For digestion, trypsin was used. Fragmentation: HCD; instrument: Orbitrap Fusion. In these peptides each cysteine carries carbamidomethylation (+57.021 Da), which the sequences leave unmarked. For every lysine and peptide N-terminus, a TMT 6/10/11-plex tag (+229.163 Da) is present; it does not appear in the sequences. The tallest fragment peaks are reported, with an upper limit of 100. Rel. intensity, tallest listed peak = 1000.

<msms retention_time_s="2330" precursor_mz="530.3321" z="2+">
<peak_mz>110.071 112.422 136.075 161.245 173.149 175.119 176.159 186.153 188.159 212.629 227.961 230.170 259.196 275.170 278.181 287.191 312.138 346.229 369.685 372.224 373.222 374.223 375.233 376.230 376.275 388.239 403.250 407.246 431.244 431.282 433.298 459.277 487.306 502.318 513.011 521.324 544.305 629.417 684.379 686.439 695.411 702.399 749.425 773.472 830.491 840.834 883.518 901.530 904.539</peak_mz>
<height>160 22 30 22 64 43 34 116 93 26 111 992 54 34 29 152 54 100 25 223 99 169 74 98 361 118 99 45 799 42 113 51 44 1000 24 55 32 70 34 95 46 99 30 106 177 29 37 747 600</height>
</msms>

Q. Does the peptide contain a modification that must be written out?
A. No, nothing to report.

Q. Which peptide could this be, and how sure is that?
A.
1. GSGVPGK | confident

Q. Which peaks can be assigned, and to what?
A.
mz,ion
230.170,tag ion
259.196,a1
287.191,b1
346.229,a2
374.223,b2
376.275,y1
403.250,a3
431.244,b3
433.298,y2
521.324,p-H2O++
629.417,y4
686.439,y5
773.472,y6